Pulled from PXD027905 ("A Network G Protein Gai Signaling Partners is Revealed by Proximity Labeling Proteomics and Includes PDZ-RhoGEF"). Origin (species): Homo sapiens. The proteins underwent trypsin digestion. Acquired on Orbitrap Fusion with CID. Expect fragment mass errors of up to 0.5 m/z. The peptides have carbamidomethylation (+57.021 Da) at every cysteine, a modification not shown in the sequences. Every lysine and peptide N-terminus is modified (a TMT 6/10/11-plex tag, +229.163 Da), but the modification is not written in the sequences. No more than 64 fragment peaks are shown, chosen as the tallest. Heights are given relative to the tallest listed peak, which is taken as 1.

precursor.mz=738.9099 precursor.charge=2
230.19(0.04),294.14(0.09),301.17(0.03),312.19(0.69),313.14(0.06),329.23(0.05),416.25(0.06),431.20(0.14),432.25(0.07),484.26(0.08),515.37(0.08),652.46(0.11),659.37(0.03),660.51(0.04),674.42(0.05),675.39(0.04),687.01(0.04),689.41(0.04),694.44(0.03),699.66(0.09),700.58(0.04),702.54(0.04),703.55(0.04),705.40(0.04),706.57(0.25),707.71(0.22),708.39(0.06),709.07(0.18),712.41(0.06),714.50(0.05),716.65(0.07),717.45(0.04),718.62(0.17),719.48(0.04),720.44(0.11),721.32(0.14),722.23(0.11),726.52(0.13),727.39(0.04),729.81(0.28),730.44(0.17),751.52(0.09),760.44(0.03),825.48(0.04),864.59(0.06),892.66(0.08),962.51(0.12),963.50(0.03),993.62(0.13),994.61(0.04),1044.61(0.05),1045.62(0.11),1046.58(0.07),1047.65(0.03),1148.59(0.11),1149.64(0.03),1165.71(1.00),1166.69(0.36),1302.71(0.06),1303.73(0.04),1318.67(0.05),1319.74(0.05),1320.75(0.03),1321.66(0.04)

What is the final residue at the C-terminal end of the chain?
Arginine (R)

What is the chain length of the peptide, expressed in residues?
Peptide length = 11 residues.

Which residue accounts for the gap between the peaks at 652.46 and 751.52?
The spacing comes out at 99.06. That corresponds to valine (V), residue mass 99.07.

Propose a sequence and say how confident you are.
1. VSVHVIEGDHR - 99%

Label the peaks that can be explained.
y2-H2O 294.14, y2 312.19, b1 329.23, b2 416.25, y4 484.26, b3 515.37, b4 652.46, y6-H2O 708.39, y6 726.52, y6 isotope 727.39, precursor-H2O^2+ 729.81, b5 751.52, y7 825.48, b6 864.59, y8 962.51, y8 isotope 963.50, b7 993.62, b7 isotope 994.61, y9-NH3 1044.61, y10 1148.59, y10 isotope 1149.64, b9 1165.71, b9 isotope 1166.69, b10 1302.71, b10 isotope 1303.73

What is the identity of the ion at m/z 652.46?
The signal at m/z 652.46 corresponds to b4, namely the first 4 residues (VSVH), charge 1+.